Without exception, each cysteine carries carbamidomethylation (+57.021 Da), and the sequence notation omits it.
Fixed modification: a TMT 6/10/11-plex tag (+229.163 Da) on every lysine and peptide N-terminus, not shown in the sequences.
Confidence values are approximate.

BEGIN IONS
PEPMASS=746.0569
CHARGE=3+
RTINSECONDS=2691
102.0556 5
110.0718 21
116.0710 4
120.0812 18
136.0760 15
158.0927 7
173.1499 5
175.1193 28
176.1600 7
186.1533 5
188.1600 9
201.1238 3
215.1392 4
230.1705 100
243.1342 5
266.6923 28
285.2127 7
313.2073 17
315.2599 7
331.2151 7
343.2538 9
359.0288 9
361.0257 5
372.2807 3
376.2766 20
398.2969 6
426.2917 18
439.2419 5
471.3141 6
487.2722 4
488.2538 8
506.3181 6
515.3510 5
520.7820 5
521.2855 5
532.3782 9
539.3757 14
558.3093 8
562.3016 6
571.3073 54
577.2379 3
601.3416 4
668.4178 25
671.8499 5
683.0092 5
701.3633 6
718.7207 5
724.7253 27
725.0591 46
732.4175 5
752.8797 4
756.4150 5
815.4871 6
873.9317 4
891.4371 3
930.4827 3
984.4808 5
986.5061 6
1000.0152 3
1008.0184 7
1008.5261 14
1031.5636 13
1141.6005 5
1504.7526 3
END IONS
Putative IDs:
* M(+15.99)LLEFTDTSYEEKR (confidence 99%)
Modified residues: oxidation on M1
Chemical formula: C93[13C]8H160N20[15N]2O32S
Calculated monoisotopic mass: 2235.1499 Da
Share of listed intensity explained: 64%
Cleavages seen: 7 of 13
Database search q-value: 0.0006
Taxon: Mus musculus
Neutral mass: 2235.149 Da
Labelled peaks: 102.0556 Imm-E | 120.0812 Imm-F | 136.0760 Imm-Y | 158.0927 y1-NH3 | 175.1193 y1 | 230.1705 tag ion | 266.6923 y2 2+ | 331.2151 y3 2+ | 426.2917 b2-CH4SO | 515.3510 y2-NH3 | 520.7820 y6 2+ | 521.2855 y6 2+ isotope | 532.3782 y2 | 539.3757 b3-CH4SO | 562.3016 y7-H2O 2+ | 571.3073 y7 2+ | 668.4178 b4-CH4SO | 724.7253 prec-CH4SO 3+ | 725.0591 prec-CH4SO 3+ isotope | 732.4175 b4 | 752.8797 y10 2+ | 815.4871 b5-CH4SO | 930.4827 y13 2+ | 1031.5636 b7-CH4SO | 1141.6005 y7 | 1504.7526 y10

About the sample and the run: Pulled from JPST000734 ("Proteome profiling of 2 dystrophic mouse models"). Organism of origin: Mus musculus. Sample details: strain: C57BL/6 background; material: tibialis anterior muscle; health: mixed: healthy and Duchenne muscular dystrophy models; time: 80 weeks of age; multiplexed genotypes: wild type, mdx, mdx52 (3 mice each); fraction: IEF fraction 44. Protein digestion was performed with trypsin. Mass spectrometer: Q Exactive. Fragmentation method: HCD.